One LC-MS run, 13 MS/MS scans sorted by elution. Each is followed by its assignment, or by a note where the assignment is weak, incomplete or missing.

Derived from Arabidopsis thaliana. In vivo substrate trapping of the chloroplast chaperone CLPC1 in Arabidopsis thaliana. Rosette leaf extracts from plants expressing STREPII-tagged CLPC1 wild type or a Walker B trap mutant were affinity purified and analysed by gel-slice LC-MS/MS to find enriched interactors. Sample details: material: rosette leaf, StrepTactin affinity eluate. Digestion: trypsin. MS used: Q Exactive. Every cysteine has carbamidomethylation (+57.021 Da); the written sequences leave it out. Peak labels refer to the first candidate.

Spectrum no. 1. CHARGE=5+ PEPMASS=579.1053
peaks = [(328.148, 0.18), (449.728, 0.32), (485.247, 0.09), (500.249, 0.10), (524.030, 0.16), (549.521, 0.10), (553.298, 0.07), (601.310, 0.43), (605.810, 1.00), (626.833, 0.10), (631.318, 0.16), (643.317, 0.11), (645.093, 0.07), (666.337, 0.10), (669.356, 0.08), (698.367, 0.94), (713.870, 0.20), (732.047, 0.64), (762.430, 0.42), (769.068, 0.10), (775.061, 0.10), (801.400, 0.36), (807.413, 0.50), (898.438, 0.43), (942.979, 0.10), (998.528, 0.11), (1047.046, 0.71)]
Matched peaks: y6 at 643.317; y9 +PSA at 898.438; y9^2 at 449.728; y10^2 +T at 500.249; y19^2 at 998.528; y20^2 +P at 1047.046; y21^3 +T at 732.047; y22^3 +E at 775.061; y23^3 +P at 807.413; b7 at 698.367; internal-TPE at 328.148
Best hit: SLVATPETPLQSRPGKTETPSAGHTNSK (prob. 90%)
Mass error: +4.0 ppm
Residues the ladder does not order: S1-T5, L10-E18, P20-A22, G23-K28

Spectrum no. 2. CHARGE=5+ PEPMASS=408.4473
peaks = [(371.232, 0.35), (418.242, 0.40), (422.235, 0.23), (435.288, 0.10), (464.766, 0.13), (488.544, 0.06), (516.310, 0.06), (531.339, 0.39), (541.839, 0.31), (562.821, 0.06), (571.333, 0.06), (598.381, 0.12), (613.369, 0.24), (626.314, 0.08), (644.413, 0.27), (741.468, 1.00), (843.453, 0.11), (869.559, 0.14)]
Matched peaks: y3 +DRK at 418.242; y5 +LI at 644.413; y6 +P at 741.468; y6^2 at 371.232; y7 +K at 869.559; y7^2 at 435.288; y9^2 +NV at 541.839; y10^2 +I at 598.381; b8 at 843.453; b8^2 at 422.235
Best hit: AKESAKDIINVKPLIDRK (prob. 90%)
Mass error: +2.7 ppm
Residues the ladder does not order: A1-I8, N10-V11, D16-K18

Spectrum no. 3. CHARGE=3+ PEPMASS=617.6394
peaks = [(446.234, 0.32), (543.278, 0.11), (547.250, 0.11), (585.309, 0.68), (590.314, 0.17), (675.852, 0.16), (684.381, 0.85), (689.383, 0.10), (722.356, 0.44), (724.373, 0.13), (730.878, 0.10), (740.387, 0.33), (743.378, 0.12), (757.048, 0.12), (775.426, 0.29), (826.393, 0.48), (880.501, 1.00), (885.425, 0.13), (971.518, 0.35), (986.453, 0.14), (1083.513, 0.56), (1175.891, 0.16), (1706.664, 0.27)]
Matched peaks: y4 at 446.234; y6 +FE at 722.356; y7 +Y at 885.425; y8 +T at 986.453; y9 +P at 1083.513; b5 at 543.278
Best hit: SKTPEPQPTYFEPSSR (prob. 90%)
Mass error: +6.3 ppm
Residues the ladder does not order: S1-E5, P6-Q7, F11-E12, P13-R16

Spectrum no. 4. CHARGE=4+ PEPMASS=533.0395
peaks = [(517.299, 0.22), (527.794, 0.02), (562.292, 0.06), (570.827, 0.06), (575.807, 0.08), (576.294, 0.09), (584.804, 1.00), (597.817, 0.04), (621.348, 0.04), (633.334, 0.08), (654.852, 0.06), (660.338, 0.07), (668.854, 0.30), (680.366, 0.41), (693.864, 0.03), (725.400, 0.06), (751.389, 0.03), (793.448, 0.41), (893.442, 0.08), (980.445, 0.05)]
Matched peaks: y5 at 517.299; y6 +Y at 680.366; y7 +L at 793.448; b8^2 at 527.794; b9^2 +N at 584.804; b10^2 +P at 633.334; b11^2 +A at 668.854; b12^2 +L at 725.400; b9-H2O^2 at 575.807; b9-NH3^2 at 576.294; b11-NH3^2 at 660.338
Best hit: FKKEKYETNPALYGELAK (prob. 90%)
Mass error: +4.0 ppm
Residues the ladder does not order: F1-T8, G14-K18

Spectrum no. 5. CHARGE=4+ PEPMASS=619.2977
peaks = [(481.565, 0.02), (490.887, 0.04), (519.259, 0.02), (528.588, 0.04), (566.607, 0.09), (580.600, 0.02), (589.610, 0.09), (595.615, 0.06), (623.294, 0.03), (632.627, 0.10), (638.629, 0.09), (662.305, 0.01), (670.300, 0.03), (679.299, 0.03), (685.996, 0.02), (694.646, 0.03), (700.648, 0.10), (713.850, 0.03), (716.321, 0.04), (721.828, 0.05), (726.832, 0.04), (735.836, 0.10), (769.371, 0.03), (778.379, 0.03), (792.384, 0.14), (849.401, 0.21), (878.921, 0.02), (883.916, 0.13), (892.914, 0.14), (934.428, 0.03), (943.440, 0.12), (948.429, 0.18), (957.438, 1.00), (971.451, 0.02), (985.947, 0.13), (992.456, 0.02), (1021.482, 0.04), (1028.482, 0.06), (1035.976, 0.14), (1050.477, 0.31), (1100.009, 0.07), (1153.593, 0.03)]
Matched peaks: none
Best hit: not identified

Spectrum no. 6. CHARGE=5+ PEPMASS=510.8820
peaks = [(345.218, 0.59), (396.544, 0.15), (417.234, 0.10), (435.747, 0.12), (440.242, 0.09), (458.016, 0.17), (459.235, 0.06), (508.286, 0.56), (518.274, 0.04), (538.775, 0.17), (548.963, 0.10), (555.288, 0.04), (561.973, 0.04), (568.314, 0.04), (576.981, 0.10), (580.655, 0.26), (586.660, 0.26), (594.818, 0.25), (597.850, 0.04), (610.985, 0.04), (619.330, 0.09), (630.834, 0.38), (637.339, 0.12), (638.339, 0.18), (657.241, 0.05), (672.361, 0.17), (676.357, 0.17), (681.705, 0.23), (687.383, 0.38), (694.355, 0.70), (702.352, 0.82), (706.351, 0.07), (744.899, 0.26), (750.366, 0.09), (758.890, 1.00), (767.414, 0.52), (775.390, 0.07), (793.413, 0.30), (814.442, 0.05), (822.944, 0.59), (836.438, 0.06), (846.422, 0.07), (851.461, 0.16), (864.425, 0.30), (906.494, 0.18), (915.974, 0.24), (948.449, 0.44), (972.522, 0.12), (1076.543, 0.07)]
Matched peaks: y3 +GLR at 345.218; y4 +Y at 508.286; y5 +E at 637.339; y6 +G at 694.355; y7 +V at 793.413; y8 +L at 906.494; b9^3 at 396.544; b11^2 +SE at 702.352; b12^2 +L at 758.890; b13^2 +K at 822.944; b13^3 at 548.963; b14^3 +L at 586.660; b17^3 +VGE at 681.705; y5-H2O at 619.330; b12-NH3^2 at 750.366
Best hit: RPYEKERLDSELKLVGEYGLR (prob. 90%)
Mass error: +5.3 ppm
Residues the ladder does not order: R1-D9, S10-E11, G19-R21

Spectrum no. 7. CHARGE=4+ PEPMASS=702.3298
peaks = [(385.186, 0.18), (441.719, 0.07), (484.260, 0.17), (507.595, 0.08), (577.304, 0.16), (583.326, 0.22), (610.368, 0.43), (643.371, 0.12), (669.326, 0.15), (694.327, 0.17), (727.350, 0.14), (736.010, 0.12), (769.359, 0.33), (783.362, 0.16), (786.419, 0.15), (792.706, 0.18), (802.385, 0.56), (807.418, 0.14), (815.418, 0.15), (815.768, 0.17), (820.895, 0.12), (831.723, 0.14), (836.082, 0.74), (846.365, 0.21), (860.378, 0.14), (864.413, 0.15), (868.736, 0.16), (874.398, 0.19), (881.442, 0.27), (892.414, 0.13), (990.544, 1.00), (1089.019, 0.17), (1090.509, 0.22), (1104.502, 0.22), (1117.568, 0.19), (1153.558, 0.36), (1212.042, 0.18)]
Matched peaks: none
Best hit: unassigned

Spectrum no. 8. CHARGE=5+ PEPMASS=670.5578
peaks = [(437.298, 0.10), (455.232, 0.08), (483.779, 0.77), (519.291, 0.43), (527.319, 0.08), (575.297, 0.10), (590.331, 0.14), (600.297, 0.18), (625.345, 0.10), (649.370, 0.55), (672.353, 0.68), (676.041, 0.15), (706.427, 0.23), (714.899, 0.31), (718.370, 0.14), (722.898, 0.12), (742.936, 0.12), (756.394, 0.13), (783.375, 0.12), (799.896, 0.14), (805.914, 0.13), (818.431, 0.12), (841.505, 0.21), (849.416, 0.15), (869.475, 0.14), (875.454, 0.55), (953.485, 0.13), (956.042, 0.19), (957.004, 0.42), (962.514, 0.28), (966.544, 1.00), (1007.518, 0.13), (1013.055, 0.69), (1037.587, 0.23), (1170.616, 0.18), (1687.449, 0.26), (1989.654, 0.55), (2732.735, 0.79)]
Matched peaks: none
Best hit: unknown

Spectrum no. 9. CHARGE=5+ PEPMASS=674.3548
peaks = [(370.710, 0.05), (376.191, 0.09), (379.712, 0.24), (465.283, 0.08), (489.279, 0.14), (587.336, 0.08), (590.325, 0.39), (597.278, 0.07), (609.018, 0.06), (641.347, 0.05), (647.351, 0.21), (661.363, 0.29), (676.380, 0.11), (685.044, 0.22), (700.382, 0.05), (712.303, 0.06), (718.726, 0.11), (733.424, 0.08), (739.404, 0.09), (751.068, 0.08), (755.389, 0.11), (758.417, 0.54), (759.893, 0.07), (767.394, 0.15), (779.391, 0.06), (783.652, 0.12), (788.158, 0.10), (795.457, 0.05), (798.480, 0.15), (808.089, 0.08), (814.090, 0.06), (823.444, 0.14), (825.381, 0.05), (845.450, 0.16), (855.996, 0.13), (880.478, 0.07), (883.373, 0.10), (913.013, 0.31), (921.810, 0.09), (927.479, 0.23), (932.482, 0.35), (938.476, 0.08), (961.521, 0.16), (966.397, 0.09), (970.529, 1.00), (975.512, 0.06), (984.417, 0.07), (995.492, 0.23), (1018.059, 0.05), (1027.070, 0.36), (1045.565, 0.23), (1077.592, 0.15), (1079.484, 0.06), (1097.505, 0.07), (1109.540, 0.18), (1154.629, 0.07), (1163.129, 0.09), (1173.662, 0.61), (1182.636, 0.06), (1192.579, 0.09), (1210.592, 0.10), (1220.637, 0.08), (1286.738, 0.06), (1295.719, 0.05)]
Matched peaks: y3 +NSR at 376.191; y4 +L at 489.279; y5 +T at 590.325; y6 +A at 661.363; y7 +P at 758.417; y7^2 at 379.712; y8 +S at 845.450; y9 +S at 932.482; y10 +L at 1045.565; b4 at 465.283; b6 +PN at 676.380; b7 +F at 823.444; y7-H2O^2 at 370.710; b11-NH3 at 1192.579; b15-NH3^2 at 825.381; a7 at 795.457
Best hit: IITHPNFNGNTLDNDIM(ox)LIK(ac)LSSPATLNSR (prob. 80%); else (ac)-IITHPNFNGNTLDNDIM(ox)LIKLSSPATLNSR (prob. 10%)
Source protein: Trypsin (P00761)

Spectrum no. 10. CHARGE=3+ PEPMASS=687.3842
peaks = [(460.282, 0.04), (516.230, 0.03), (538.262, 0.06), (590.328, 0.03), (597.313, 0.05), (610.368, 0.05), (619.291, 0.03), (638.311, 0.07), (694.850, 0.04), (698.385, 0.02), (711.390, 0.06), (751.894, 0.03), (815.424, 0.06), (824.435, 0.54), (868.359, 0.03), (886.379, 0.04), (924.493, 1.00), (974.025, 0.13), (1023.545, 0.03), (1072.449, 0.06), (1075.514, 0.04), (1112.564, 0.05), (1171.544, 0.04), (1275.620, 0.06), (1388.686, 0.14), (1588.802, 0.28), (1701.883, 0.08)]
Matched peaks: y4 at 460.282; y9 at 1023.545; y12^2 +IRE at 711.390; y14^2 +PE at 824.435; y16^2 +SL at 924.493; y17^2 +V at 974.025; y14-H2O^2 at 815.424
Best hit: LVSLPEIRETGEYIAELK (prob. 90%)
Mass error: +5.2 ppm
Residues the ladder does not order: S3-L4, P5-E6, I7-E9, T10-I14, A15-K18

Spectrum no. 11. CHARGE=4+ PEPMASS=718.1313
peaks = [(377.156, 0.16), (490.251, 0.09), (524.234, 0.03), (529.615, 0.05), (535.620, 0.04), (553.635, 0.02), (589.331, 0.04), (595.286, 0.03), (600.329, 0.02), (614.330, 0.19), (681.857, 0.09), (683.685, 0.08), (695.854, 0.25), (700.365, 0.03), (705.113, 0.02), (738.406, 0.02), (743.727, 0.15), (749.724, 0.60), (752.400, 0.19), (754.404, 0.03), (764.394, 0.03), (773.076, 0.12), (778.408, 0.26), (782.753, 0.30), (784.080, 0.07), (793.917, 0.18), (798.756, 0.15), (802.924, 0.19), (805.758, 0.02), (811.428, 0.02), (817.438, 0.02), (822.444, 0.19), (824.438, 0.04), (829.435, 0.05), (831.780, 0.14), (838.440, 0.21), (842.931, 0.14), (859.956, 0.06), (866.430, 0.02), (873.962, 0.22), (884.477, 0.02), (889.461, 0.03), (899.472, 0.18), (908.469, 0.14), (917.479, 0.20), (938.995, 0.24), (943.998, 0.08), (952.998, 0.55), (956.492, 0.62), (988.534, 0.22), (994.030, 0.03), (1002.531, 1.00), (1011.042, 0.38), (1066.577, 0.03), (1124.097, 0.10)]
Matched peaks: y5 at 524.234; y8 +KDV at 866.430; b7 at 899.472; b10^2 +TLN at 614.330; b11^2 +Y at 695.854; b12^2 +L at 752.400; b13^2 +T at 802.924; b13^3 at 535.620; b14^2 +A at 838.440; b15^2 +A at 873.962; b16^2 +S at 917.479; b17^2 +A at 952.998; b18^2 +V at 1002.531; b19^2 +K at 1066.577; b20^2 +D at 1124.097; b20^3 at 749.724; b21^3 +V at 782.753; b22^3 +F at 831.780; b13-H2O^2 at 793.917; b14-H2O^2 at 829.435; b16-H2O^2 at 908.469; b17-H2O^2 at 943.998; b18-NH3^2 at 994.030
Best hit: ERETLRNTLNYLTAASAVKDVFPSSS (prob. 90%)
Mass error: +12.0 ppm
Residues the ladder does not order: E1-N7, T8-N10, P23-S26

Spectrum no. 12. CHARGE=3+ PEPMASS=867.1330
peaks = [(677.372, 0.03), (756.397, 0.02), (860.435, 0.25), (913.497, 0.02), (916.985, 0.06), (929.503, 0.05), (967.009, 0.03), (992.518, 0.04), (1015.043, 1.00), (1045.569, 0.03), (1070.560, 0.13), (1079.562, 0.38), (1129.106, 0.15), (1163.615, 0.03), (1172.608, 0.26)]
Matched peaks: y15^2 at 860.435; y16^2 +L at 916.985; y18^2 +PV at 1015.043; y19^2 +E at 1079.562; y20^2 +V at 1129.106; y21^2 +S at 1172.608; y8-NH3 at 913.497; y19-H2O^2 at 1070.560; y21-H2O^2 at 1163.615
Best hit: AALSVEPVLPSFTEIDSGNLRIDR (prob. 90%)
Mass error: +4.6 ppm
Residues the ladder does not order: A1-L3, P7-V8, P10-R24

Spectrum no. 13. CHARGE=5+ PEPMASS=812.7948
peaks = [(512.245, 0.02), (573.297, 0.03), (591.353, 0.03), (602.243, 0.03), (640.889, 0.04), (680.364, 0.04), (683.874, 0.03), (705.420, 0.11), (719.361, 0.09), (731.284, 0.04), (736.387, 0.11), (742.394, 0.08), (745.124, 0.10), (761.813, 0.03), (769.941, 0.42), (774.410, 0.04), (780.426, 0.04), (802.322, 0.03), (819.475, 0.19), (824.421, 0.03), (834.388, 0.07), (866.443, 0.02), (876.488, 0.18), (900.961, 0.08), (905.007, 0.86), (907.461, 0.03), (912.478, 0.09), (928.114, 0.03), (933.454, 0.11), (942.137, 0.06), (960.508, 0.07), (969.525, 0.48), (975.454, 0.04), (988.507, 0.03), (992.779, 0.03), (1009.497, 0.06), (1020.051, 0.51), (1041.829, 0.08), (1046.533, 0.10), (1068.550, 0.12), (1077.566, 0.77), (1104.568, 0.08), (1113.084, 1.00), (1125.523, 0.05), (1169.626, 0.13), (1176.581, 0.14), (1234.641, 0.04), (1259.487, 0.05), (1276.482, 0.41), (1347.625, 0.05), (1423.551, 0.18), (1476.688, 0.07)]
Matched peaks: y10^2 at 591.353; y11^2 +V at 640.889; y12^2 +E at 705.420; y13^2 +E at 769.941; y14^2 +V at 819.475; y15^2 +N at 876.488; y16^2 +G at 905.007; y17^2 +E at 969.525; y18^2 +T at 1020.051; y18^3 at 680.364; y19^2 +D at 1077.566; y20^2 +A at 1113.084; y20^3 at 742.394; y21^2 +I at 1169.626; b6 at 602.243; b7 +E at 731.284; b8 +A at 802.322; b12 at 1276.482; b13 +F at 1423.551; y17-H2O^2 at 960.508; y19-H2O^2 at 1068.550; y20-NH3^2 at 1104.568
Best hit: AEEGNTEAESEEFVAEIADTEGNVEEVVEAKPTRKPR (prob. 90%)
Mass error: +4.5 ppm
Residues the ladder does not order: A1-T6, E9-E12, V14-E16, V28-R37